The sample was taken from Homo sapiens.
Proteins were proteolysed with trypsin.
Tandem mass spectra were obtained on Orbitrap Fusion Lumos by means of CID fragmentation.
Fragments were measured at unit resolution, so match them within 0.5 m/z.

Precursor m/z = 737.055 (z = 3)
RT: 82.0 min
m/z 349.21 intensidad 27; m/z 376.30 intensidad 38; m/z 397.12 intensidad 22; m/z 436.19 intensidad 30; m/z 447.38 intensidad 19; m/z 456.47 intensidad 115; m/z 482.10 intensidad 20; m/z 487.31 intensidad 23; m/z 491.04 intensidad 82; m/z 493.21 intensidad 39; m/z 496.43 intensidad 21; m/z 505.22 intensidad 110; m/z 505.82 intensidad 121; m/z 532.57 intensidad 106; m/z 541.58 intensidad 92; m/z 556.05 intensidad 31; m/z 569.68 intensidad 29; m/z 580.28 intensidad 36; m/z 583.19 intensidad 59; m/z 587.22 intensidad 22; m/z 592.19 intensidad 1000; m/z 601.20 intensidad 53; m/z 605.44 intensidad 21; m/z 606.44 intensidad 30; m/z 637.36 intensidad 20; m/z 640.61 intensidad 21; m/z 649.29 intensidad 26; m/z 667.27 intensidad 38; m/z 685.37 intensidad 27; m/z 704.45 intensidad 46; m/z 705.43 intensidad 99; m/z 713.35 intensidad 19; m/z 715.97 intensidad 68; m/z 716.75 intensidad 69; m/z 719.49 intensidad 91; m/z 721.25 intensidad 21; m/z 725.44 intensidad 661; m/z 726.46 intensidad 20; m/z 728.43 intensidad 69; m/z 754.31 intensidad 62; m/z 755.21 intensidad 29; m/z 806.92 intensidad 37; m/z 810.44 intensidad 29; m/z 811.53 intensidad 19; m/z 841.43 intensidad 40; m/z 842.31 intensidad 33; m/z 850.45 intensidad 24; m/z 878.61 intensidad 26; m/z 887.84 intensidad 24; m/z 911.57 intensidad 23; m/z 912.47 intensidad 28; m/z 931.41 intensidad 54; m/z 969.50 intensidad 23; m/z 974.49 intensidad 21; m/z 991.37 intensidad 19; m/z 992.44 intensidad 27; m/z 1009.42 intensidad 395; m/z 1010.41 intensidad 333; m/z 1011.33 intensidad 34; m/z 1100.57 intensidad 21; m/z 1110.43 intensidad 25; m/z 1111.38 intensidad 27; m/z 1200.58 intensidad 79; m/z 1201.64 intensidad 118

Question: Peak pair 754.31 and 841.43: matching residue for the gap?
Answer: Taking the difference yields 87.12, in agreement with serine (S), residue mass 87.03.

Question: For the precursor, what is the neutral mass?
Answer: Computed: 2208.143 Da. Method: (m/z − 1.00728) × 3.

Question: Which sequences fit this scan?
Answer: (tmt)-LLGPSLTSTTPASSSSGSSSR - very high, 99%

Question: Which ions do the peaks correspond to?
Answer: 349.21 (y3), 436.19 (y4), 493.21 (y5), 505.22 (y11++), 580.28 (y6), 606.44 (y13++), 667.27 (y7), 719.49 (b13-H2O++), 728.43 (b13++), 754.31 (y8), 755.21 (y8 isotope), 810.44 (b6), 811.53 (b6 isotope), 841.43 (y9), 911.57 (b7), 912.47 (y10), 974.49 (b19++), 992.44 (y11-NH3), 1009.42 (y11), 1110.43 (y12)

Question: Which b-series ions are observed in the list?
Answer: b6, b7, b13 and b19.

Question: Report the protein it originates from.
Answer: Smoothelin (SMTN, P53814), residues 364 to 384.

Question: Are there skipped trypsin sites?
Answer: It has none.